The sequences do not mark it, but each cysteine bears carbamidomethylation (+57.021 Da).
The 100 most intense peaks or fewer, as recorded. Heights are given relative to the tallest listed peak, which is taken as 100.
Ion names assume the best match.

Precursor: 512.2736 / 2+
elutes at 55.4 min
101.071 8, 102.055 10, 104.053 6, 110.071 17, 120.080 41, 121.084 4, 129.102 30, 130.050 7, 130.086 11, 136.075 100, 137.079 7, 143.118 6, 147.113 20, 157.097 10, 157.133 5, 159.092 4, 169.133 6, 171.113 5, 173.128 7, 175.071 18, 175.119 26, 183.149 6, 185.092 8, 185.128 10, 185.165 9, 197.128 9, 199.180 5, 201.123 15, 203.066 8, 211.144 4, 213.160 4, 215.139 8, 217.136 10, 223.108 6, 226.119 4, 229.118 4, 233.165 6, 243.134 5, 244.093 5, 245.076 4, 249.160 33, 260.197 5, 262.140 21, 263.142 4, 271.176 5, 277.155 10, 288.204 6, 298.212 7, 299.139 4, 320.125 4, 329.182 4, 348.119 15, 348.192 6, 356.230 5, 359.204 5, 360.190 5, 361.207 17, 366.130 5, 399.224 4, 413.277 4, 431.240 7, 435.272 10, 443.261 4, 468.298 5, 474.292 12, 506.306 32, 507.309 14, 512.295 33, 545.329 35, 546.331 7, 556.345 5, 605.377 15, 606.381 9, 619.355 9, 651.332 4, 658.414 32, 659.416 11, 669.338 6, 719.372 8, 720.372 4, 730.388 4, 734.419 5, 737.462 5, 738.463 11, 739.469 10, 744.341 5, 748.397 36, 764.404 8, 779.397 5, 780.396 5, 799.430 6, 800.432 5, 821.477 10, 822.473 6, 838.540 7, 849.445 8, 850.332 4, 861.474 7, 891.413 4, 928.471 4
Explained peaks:
* 147.113 = y1
* 262.140 = y2
* 361.207 = y3
* 474.292 = y4
* 545.329 = y5
* 658.414 = y6
* 821.477 = y7
* 203.066 = b2
* 366.130 = b3
* 129.102 = y1-H2O
* 130.086 = y1-NH3
* 348.119 = b3-H2O
* 175.071 = a2
* 298.212 = int LAL
* 348.192 = int YLA
* 399.224 = int ALVD
* 136.075 = imm Y
* 137.079 = imm Y iso1
* 263.142 = y2 iso1
* 546.331 = y5 iso1
* 659.416 = y6 iso1
* 822.473 = y7 iso1
Proposed peptide: DSYLALVDK
Match probability: 0.99
Theoretical neutral mass: 1022.5284 Da | Precursor mass error: +4.1 ppm | Intensity explained: 36% | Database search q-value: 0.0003 | Protein's organism: Zalophus californianus | Neutral mass: 1022.533 Da | Stretches of unproven order: D1-S2

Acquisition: This sample is of Zalophus californianus origin. Conditions of this sample: material: cerebrospinal fluid; setting: stranded animals in rehabilitation, collected post-mortem. Digest: trypsin. What were the spectra measured on? Orbitrap Fusion Lumos.